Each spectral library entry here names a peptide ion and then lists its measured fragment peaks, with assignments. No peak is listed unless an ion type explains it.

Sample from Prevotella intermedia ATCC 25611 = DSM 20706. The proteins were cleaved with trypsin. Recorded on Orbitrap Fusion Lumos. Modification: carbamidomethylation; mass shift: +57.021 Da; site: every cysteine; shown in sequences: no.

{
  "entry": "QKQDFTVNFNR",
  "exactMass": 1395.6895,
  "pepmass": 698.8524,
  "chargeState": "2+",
  "mass": [1140.543, 239.150, 897.459, 1012.485, 690.348, 750.394, 689.848, 240.134, 550.274, 175.119, 120.080, 201.123, 436.231, 1123.519, 649.343, 289.162, 101.071, 634.823, 173.128, 385.218, 562.266],
  "I": [1.000, 0.630, 0.618, 0.613, 0.592, 0.478, 0.446, 0.418, 0.392, 0.337, 0.233, 0.190, 0.174, 0.147, 0.142, 0.135, 0.130, 0.126, 0.124, 0.117, 0.115],
  "ann": ["y9", "b2-H2O", "y7", "y8", "prec-H2O^2+ isotope", "y6", "prec-H2O^2+", "b2-NH3", "y4", "y1", "imm(F)", "TV internal", "y3", "y9-NH3", "y5", "y2", "a1", "y10^2+", "TV-CO internal", "b3", "y9-NH3^2+"]
}
Confidence: 0.99

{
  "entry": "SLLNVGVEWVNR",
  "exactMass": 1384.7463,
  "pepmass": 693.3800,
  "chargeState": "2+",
  "mass": [859.440, 201.123, 173.128, 1072.551, 958.508, 703.351, 228.134, 574.309, 802.419, 314.207, 175.118, 428.250, 1186.637, 1185.634, 186.123, 289.162, 527.318, 214.118, 388.230, 1055.526, 327.202, 842.420, 272.135, 510.292, 1168.608, 200.139, 183.113, 411.223, 227.175, 296.197, 159.091, 472.218, 286.139, 557.283, 567.314, 341.218, 371.203, 271.140, 410.240, 316.128, 499.324],
  "I": [1.000, 0.452, 0.442, 0.344, 0.259, 0.244, 0.217, 0.211, 0.131, 0.122, 0.100, 0.098, 0.095, 0.090, 0.080, 0.075, 0.066, 0.064, 0.062, 0.056, 0.042, 0.039, 0.038, 0.037, 0.037, 0.033, 0.032, 0.032, 0.032, 0.028, 0.027, 0.023, 0.021, 0.021, 0.020, 0.020, 0.019, 0.018, 0.017, 0.016, 0.015],
  "ann": ["y7", "b2", "a2", "y9", "y8", "y5", "LN internal", "y4", "y6", "b3", "y1", "b4", "y10 isotope", "y10", "NV-CO internal", "y2", "b5", "NV internal", "y3", "y9-NH3", "LNV internal", "y7-NH3", "y2-NH3", "b5-NH3", "y10-NH3", "LN-CO internal", "b2-H2O", "b4-NH3", "LL internal", "b3-H2O", "imm(W)", "GVEW internal", "GVE internal", "y4-NH3", "b6-NH3", "LLN internal", "y3-NH3", "NVG internal", "b4-H2O", "EW internal", "a5"]
}
Confidence: 0.99